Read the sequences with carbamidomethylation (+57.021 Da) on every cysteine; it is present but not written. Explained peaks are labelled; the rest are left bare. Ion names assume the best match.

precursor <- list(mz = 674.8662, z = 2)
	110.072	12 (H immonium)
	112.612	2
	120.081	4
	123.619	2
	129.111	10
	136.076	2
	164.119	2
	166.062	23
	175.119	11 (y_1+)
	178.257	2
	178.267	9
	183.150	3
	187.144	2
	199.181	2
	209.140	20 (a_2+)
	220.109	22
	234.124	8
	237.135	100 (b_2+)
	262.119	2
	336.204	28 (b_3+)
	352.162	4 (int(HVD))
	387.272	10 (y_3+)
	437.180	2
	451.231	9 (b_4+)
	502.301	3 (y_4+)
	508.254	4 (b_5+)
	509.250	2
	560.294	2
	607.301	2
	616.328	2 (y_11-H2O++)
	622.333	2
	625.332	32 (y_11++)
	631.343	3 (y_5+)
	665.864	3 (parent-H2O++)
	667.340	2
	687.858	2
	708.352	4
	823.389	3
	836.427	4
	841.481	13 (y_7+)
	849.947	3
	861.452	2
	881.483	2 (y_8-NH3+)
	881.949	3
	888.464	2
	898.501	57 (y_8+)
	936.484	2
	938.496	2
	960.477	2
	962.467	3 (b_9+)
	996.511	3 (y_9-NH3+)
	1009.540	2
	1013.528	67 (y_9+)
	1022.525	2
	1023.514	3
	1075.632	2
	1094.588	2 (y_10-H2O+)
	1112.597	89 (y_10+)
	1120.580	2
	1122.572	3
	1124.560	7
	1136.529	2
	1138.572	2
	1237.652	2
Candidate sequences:
1. VHVDGPIEDVIR: 99%
Modified residues: none; Molecular formula: C59H97N17O19; Precursor mass error: +2.4 ppm; Intensity explained: 75%; Protein: Polysaccharide ABC transporter, ATP-binding protein (wzt, Q2KC68); Species: Rhizobium etli; Neutral mass: 1347.718 Da; Order taken from the database: P6-I7, V10-I11
Likely also present: DNPSVDVIYGNR (2+), giving y_4+ 509.250, y_5+ 622.333, y_7+ 836.427, y_9+ 1022.525

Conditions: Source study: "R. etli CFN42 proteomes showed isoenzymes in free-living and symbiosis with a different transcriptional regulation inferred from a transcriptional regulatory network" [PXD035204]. Sample from Rhizobium etli CFN 42. Peptides were produced with trypsin as the protease. Instrument: LTQ (fragmentation by HCD).